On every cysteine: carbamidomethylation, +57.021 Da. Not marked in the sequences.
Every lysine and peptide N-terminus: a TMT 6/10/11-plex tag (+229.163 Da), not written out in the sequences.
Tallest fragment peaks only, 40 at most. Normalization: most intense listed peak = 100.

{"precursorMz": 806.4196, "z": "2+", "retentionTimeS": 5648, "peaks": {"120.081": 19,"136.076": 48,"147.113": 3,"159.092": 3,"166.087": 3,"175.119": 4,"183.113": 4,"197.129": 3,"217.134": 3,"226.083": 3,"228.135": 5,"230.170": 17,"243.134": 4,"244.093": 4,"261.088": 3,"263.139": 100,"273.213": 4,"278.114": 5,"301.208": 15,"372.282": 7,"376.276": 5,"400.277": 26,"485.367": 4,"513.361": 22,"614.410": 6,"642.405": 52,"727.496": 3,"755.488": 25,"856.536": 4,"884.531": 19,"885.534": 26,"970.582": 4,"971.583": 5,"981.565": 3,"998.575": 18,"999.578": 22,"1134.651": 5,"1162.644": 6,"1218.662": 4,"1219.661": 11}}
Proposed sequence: AVIELENYGMPF
Match probability: 99%
Modifications: only the fixed ones | Monoisotopic mass: 1610.8217 Da | Error: +1.8 ppm | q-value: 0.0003 | From protein: Succinate dehydrogenase [ubiquinone] flavoprotein subunit, mitochondrial (SdhA, Q94523) | Taxon: Drosophila melanogaster | Order taken from the database: Y8-G9
Assignments:
120.081 imm. F
136.076 imm. Y
166.087 y1
226.083 internal EN-H2O
230.170 cleaved tag
243.134 internal IE
244.093 internal EN
263.139 y2
273.213 a1
278.114 internal NY
301.208 b1
372.282 a2
400.277 b2
485.367 a3
513.361 b3
614.410 a4
642.405 b4
727.496 a5
755.488 b5
856.536 a6
884.531 b6
970.582 a7
971.583 a7 M+1
998.575 b7
999.578 b7 M+1
1218.662 b9

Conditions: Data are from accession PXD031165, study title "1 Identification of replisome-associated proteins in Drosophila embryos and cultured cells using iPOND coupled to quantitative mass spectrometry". The analysed material came from Drosophila melanogaster. Recorded for this sample: extract: iPOND streptavidin pull-down of EdU-labelled nascent chromatin; multiplexed conditions: EdU pulse and thymidine chase replicates. The digestion used trypsin. Frag. method: HCD.